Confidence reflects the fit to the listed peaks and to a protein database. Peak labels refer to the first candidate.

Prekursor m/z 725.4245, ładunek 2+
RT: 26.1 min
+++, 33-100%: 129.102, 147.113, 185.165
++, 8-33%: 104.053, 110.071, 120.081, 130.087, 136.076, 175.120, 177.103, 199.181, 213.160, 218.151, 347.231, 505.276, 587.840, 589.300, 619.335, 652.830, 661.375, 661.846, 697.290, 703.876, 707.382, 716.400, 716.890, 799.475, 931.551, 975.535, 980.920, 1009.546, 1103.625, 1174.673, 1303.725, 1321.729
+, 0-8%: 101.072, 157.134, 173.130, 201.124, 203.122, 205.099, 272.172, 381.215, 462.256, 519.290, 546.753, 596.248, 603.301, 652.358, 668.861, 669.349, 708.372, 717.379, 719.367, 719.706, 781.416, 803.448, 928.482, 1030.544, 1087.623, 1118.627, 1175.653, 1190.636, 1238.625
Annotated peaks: 147.113 [y1]; 347.231 [y3]; 462.256 [y4]; 803.448 [y7]; 931.551 [y8]; 1087.623 [y10]; 1174.673 [y11]; 587.840 [y11(2+)]; 1321.729 [y12]; 661.375 [y12(2+)]; 519.290 [b5]; 1103.625 [b10]; 1190.636 [b11]; 1303.725 [b12]; 652.358 [b12(2+)]; 129.102 [y1-18]; 130.087 [y1-17]; 716.400 [p-18(2+)]; 120.081 [immonium F]
Candidate: KFSGVKEIVDSIK, 0.99
Mods: none | Chemical formula: C66H112N16O20 | Monoisotopic mass: 1448.8239 Da | Cleavages seen: 9 of 12 | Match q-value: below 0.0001 | Source protein: DNA primase DnaG (dnaG, Q6LXR3) | Residues: 345-357 | Protein's organism: Methanococcus maripaludis

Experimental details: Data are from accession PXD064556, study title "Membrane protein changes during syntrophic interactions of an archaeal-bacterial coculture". Species listed for the study: Nitratidesulfovibrio vulgaris str. Hildenborough and Methanococcus maripaludis S2. Recorded for this sample: treatment: monoculture; material: whole cells; medium: CCMA medium, anaerobic, 37 °C; time: stationary phase. enzyme=trypsin. How were the spectra acquired? On Orbitrap Exploris 480, using HCD.